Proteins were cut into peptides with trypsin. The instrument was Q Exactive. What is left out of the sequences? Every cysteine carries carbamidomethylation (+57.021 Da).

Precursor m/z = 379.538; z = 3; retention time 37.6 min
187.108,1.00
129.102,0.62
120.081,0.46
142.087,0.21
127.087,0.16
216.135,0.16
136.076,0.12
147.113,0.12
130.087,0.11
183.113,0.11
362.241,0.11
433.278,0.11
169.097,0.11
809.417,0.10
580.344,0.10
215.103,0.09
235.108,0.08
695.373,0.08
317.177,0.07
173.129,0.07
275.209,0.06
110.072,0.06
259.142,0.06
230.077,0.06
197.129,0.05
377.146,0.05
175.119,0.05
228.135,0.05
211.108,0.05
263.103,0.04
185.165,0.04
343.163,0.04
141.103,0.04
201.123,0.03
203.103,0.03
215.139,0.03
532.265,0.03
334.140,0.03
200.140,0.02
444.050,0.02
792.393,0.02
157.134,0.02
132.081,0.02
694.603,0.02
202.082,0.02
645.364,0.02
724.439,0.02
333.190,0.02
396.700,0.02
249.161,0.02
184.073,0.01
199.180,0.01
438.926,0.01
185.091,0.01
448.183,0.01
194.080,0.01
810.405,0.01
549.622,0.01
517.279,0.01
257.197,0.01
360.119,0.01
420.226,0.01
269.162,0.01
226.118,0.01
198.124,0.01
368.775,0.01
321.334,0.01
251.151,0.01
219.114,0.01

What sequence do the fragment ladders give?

Neutral precursor mass: 1135.592 Da, from m/z 379.538 at charge 3+.

y ladder, read from the C-terminal end, beginning with water plus a proton (19.018):
y1 147.113: +128.095 = K
y2 275.209: +128.096 = K
y3 362.241: +87.032 = S
y4 433.278: +71.037 = A
y5 580.344: +147.066 = F
y6 695.373: +115.029 = D
y7 809.417: +114.044 = N
The last y ion falls 327.18 short of MH+, which corresponds to an open gap

The steps fix (327.18 Da)NDFASKK, where a mass stands for residues that they leave open.

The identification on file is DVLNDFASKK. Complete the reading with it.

Gap 327.18 -> DVL (327.179)
The whole peptide comes to 1135.587 Da, against 1135.592 measured.

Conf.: almost certain, 99%
Assignments: 147.113 = y_1, 275.209 = y_2, 362.241 = y_3, 433.278 = y_4, 580.344 = y_5, 695.373 = y_6, 809.417 = y_7, 215.103 = b_2, 129.102 = y_1-H2O, 130.087 = y_1-NH3, 257.197 = y_2-H2O, 792.393 = y_7-NH3, 396.700 = y_7-NH3^2, 187.108 = a_2, 198.124 = int SK-H2O, 200.140 = int LN-CO, 202.082 = int ND-CO, 216.135 = int SK, 219.114 = int FA, 228.135 = int LN, 230.077 = int ND, 235.108 = int DF-CO, 263.103 = int DF, 334.140 = int DFA, 343.163 = int LND, 377.146 = int NDF, 448.183 = int NDFA, 120.081 = F immonium